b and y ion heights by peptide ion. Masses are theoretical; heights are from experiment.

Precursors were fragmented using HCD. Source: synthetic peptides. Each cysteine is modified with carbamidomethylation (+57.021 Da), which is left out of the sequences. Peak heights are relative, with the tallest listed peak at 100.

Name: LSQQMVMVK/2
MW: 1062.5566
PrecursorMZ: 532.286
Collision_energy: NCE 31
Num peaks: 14
147.11 100 y1
201.12 77 b2
329.18 9 b3
377.22 76 y3
432.23 9 y7(2+)
475.74 3 y8(2+)
476.29 41 y4
588.28 5 b5
607.33 65 y5
735.39 58 y6
818.39 6 b7
863.45 38 y7
917.46 7 b8
950.48 77 y8

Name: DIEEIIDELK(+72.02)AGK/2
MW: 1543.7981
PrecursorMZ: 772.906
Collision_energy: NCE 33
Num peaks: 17
147.11 7 y1
204.13 20 y2
229.12 72 b2
275.17 37 y3
358.16 62 b3
475.29 43 y4
487.20 72 b4
588.37 18 y5
600.29 16 b5
713.37 4 b6
717.41 24 y6
832.44 72 y7
945.53 100 y8
957.44 3 b8
1058.61 37 y9
1187.65 25 y10
1316.69 17 y11

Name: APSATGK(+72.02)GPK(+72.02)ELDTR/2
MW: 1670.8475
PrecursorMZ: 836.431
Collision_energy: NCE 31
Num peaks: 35
169.10 28 b2
175.12 50 y1
256.13 22 b3
276.17 100 y2
327.17 9 b4
391.19 25 y3
428.21 18 b5
465.75 1 y7(2+)
485.24 10 b6
494.26 4 y8(2+)
504.28 17 y4
520.27 1 b10(2+)
594.32 1 y9(2+)
622.83 4 y10(2+)
633.32 10 y5
641.34 1 b12(2+)
673.35 5 y11(2+)
685.35 21 b7
708.87 2 y12(2+)
742.37 9 b8
752.39 3 y13(2+)
800.91 30 y14(2+)
833.44 1 y6
839.43 1 b9
930.49 36 y7
987.51 98 y8
1039.54 1 b10
1168.58 6 b11
1187.63 21 y9
1244.65 52 y10
1345.70 38 y11
1396.70 7 b13
1416.73 7 y12
1503.76 20 y13
1600.82 1 y14

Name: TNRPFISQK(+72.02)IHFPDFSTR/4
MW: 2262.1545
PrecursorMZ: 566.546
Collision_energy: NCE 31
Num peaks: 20
175.12 100 y1
216.10 6 b2
276.17 4 y2
308.66 1 b5(2+)
313.15 8 y5(2+)
365.21 4 b6(2+)
382.21 1 b9(3+)
408.72 5 b7(2+)
510.27 27 y4
512.26 8 y12(3+)
616.32 19 b5
660.34 7 y10(2+)
722.35 20 y6
724.37 10 y11(2+)
767.89 5 y12(2+)
816.44 2 b7
824.43 3 y13(2+)
869.42 6 y7
877.45 1 b14(2+)
1006.47 9 y8

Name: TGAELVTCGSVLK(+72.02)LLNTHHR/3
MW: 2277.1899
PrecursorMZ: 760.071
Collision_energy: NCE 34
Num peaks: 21
159.08 97 b2
175.12 100 y1
225.12 9 y3(2+)
230.11 75 b3
312.18 47 y2
359.16 75 b4
449.24 28 y3
472.24 37 b5
545.81 11 y8(2+)
550.28 32 y4
571.31 8 b6
664.33 64 y5
723.91 24 y12(2+)
777.41 83 y6
890.50 98 y7
903.99 15 y15(2+)
1090.61 88 y8
1203.70 83 y9
1302.76 24 y10
1389.80 15 y11
1446.82 30 y12

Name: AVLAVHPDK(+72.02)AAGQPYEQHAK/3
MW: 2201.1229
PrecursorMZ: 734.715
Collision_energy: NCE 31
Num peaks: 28
147.11 38 y1
171.11 54 b2
218.15 8 y2
284.20 22 b3
355.21 46 y3
388.19 7 y6(2+)
436.72 46 y7(2+)
454.30 7 b5
483.27 18 y4
502.28 9 b9(2+)
537.80 17 b10(2+)
564.78 1 y10(2+)
573.32 4 b11(2+)
591.36 13 b6
612.31 33 y5
775.37 29 y6
872.43 100 y7
874.92 12 y15(2+)
1003.56 15 b9
1016.52 5 y18(2+)
1057.51 4 y9
1074.59 23 b10
1128.54 5 y10
1145.63 13 b11
1199.58 2 y11
1202.65 11 b12
1330.71 6 b13
1611.78 10 y14

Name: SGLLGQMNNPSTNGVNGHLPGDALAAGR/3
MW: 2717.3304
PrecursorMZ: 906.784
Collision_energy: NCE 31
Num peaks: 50
145.06 2 b2
175.12 19 y1
232.14 10 y2
258.14 84 b3
303.18 9 y3
371.23 11 b4
374.21 7 y4
414.22 3 y9(2+)
428.25 13 b5
470.76 2 y10(2+)
487.30 3 y5
539.29 7 y11(2+)
558.34 25 y6
567.80 2 y12(2+)
624.83 7 y13(2+)
673.36 1 y7
687.35 5 b7
702.87 3 y15(2+)
730.38 6 y8
759.89 7 y16(2+)
810.42 18 y17(2+)
827.44 100 y9
853.93 5 y18(2+)
889.92 1 b18(2+)
902.46 85 y19(2+)
915.44 2 b9
940.52 18 y10
946.46 1 b19(2+)
959.48 9 y20(2+)
1016.50 18 y21(2+)
1023.49 1 b21(2+)
1077.58 2 y11
1082.02 9 y22(2+)
1116.53 3 b23(2+)
1134.60 6 y12
1146.05 1 y23(2+)
1174.56 5 y24(2+)
1231.10 3 y25(2+)
1248.64 8 y13
1272.62 18 b27(2+)
1287.65 1 y26(2+)
1347.71 3 y14
1371.63 1 b14
1404.73 6 y15
1518.78 3 y16
1584.74 1 b16
1619.82 1 y17
1706.86 1 y18
1778.82 1 b18
1803.91 2 y19

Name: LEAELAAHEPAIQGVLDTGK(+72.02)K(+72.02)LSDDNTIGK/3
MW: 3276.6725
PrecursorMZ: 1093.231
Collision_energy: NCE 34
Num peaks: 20
147.11 29 y1
204.13 94 y2
243.13 30 b2
314.17 21 b3
317.22 32 y3
418.27 18 y4
532.31 40 y5
715.87 21 b14(2+)
762.36 26 y7
835.43 24 b8
849.39 83 y8
962.48 79 y9
964.47 100 b9
1132.56 75 b11
1162.59 44 y10
1245.65 59 b12
1419.73 30 y12
1430.71 26 b26(2+)
1430.73 26 b14
1529.80 40 b15

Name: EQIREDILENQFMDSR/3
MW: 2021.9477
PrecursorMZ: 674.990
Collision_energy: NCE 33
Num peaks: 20
175.12 24 y1
258.11 7 b2
262.15 100 y2
328.15 3 y5(2+)
377.18 26 y3
386.19 8 b6(2+)
442.73 6 b7(2+)
508.22 45 y4
655.29 78 y5
684.84 5 b11(2+)
771.36 90 b6
783.35 23 y6
883.43 4 y14(2+)
884.45 76 b7
897.39 44 y7
997.53 41 b8
1026.43 28 y8
1126.57 27 b9
1240.62 6 b10
1368.68 5 b11

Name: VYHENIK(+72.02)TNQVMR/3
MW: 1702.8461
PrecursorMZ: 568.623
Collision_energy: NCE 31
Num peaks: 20
175.12 100 y1
263.14 2 b2
267.15 1 y4(2+)
306.16 17 y2
374.69 1 y6(2+)
400.20 25 b3
405.23 31 y3
474.75 2 y7(2+)
478.75 4 b7(2+)
531.29 4 y8(2+)
533.29 29 y4
643.28 25 b5
647.33 33 y5
748.38 75 y6
756.37 34 b6
765.37 3 b12(2+)
948.49 7 y7
956.48 9 b7
1171.57 1 b9
1299.63 1 b10

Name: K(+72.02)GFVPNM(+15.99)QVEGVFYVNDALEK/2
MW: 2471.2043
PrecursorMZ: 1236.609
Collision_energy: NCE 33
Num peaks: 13
147.11 12 y1
258.14 42 b2
276.16 9 y2
389.24 7 y3
405.21 100 b3
460.28 9 y4
689.35 18 y6
788.41 9 y7
951.48 11 y8
1042.49 11 b18(2+)
1098.55 16 y9
1254.64 7 y11
1610.81 8 y14

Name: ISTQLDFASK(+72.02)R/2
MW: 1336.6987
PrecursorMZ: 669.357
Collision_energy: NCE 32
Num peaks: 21
175.12 18 y1
201.12 29 b2
302.17 2 b3
340.69 1 y5(2+)
375.24 7 y2
398.20 1 y6(2+)
430.23 15 b4
462.27 27 y3
518.77 1 y8(2+)
533.30 35 y4
543.31 3 b5
612.81 1 y10(2+)
658.34 1 b6
680.37 53 y5
795.40 100 y6
876.45 1 b8
908.48 83 y7
963.48 1 b9
1036.54 20 y8
1137.59 18 y9
1224.62 26 y10